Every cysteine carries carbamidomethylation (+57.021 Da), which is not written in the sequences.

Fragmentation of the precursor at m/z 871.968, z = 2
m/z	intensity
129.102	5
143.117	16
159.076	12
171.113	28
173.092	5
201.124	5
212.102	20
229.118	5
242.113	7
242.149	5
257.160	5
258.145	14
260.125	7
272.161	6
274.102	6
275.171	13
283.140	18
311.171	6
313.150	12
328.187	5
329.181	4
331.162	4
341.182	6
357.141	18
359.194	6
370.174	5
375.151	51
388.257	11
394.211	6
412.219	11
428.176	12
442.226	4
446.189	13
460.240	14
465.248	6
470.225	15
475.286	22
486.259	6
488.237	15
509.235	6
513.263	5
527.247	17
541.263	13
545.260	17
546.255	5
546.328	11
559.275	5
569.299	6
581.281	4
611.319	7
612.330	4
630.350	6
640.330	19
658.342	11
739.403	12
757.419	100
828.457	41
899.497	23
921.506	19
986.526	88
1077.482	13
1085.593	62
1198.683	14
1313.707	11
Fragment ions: 275.171 is y2 +QK, 388.257 is y3 +L, 475.286 is y4 +S, 546.328 is y5 +A, 828.457 is y8 +APN, 899.497 is y9 +A, 1085.593 is y11 +VS, 1198.683 is y12 +I, 1313.707 is y13 +D, 171.113 is b2 +VA, 272.161 is b3 +T, 329.181 is b4 +G, 545.260 is b6 +TD, 658.342 is b7 +I, 757.419 is b8 +V, 986.526 is b11 +SAA, 129.102 is y1-H2O, 257.160 is y2-H2O, 258.145 is y2-NH3, 311.171 is b4-H2O, 412.219 is b5-H2O, 527.247 is b6-H2O, 640.330 is b7-H2O, 739.403 is b8-H2O, 143.117 is a2, 630.350 is a7, 159.076 is internal-TG, 173.092 is internal-AT, 201.124 is internal-SL, 212.102 is internal-PN, 229.118 is internal-DI, 242.113 is internal-TGT-H2O, 242.149 is internal-LQ, 260.125 is internal-TGT, 274.102 is internal-GTD, 283.140 is internal-APN, 328.187 is internal-DIV, 331.162 is internal-ATGT, 370.174 is internal-PNAS, 375.151 is internal-TGTD, 611.319 is internal-PNASLQ
Best match: VATGTDIVSAAPNASLQK - secure
Modifications: none
Formula: C74H127N21O27
Monoisotopic mass: 1741.9210 Da
Intensity explained: 77%
Bonds covered: 14 of 17
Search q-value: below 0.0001
Residues the ladder does not order: V1-A2, P12-N13, Q17-K18

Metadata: Derived from Glycine max. Leaf protein extracted with a plant total protein kit after methanol/acetone washes, tryptic digestion, shotgun LC-MS/MS on Orbitrap, Mascot search against soybean RefSeq. The sample: material: leaf; setting: growth chamber, vermiculite; time: 28 days after planting. The digest was prepared with trypsin. The instrument in this experiment was Q Exactive HF.